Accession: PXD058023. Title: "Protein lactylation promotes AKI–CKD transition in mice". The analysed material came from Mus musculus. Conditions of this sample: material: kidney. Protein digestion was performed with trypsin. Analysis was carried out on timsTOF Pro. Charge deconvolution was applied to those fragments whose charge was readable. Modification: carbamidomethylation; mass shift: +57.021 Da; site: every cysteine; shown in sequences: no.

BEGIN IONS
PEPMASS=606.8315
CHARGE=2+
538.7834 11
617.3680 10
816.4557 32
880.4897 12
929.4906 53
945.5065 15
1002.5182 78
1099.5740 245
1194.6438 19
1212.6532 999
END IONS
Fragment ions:
617.37,y4
816.46,y6
945.51,y7
1002.52,y8
1099.57,y9
1212.65,precursor
Possible sequences:
  LPGEAQK(hib)IDR, probability 85%
  anything else, probability 15%
Theoretical neutral mass: 1211.6510 Da; Precursor error: -2.1 ppm; Intensity explained: 94%; Cleavages seen: 5 of 9; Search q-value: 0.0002; Observed mass: 1211.648 Da; Order not fixed by the main ion series: A5-Q6, K7-R10